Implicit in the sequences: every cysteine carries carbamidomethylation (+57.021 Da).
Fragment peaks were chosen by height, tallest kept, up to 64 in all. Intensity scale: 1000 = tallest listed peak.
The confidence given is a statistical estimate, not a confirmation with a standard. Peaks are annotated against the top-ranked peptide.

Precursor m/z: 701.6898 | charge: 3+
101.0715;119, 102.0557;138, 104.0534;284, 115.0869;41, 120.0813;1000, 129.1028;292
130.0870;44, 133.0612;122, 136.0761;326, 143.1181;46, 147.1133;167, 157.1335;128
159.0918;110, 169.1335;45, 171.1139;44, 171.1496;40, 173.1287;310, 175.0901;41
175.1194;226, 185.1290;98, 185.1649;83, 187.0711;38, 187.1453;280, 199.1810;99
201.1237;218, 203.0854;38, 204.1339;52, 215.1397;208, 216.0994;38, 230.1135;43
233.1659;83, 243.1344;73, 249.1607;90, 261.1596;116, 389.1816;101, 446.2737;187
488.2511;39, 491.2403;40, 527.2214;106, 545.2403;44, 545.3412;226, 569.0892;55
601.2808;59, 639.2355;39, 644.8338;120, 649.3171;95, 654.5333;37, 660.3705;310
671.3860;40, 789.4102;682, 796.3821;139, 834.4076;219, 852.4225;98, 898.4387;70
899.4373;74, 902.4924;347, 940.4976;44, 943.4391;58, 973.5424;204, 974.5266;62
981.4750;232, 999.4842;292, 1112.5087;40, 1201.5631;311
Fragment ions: 102.0557 is a1, 104.0534 is imm M, 120.0813 is imm F, 157.1335 is internal AI-CO, 173.1287 is internal SL-CO, 175.0901 is internal MA-CO, 175.1194 is y1, 185.1290 is internal AI, 201.1237 is internal SL, 203.0854 is internal MA, 215.1397 is internal IE-CO, 233.1659 is internal LF-CO, 243.1344 is internal IE, 261.1596 is internal LF, 446.2737 is y4, 491.2403 is b9-H2O 2+, 527.2214 is b5-H2O, 545.2403 is b5, 545.3412 is y5, 601.2808 is b11 2+, 649.3171 is b12-NH3 2+, 660.3705 is y6, 789.4102 is y7, 834.4076 is b8-H2O, 852.4225 is b8, 902.4924 is y8, 973.5424 is y9, 981.4750 is b9-H2O, 999.4842 is b9, 1112.5087 is b10-H2O, 1201.5631 is b11
ID: ESDGRPPLFMAIEDVSLAR, almost certain, 99%
Modifications: none
Molecular formula: C91H147N25O30S
Calculated mass: 2102.0466 Da
Explained intensity: 68%
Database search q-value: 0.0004
Protein match: Uncharacterized protein (Tb09.211.0690, Q38E88)
Protein's organism: Trypanosoma brucei
Precursor neutral mass: 2102.048 Da

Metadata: The sample analysed here came from Trypanosoma brucei. The study asks which proteins lie close to the flagellar tip protein CARP3, which is needed for social motility and tsetse fly salivary gland colonization in Trypanosoma brucei. Sample details: material: cells; time: bloodstream form. The proteins were cleaved with trypsin. Instrument used: Q Exactive. Where isotope peaks gave a fragment's charge, it was converted to its singly charged m/z.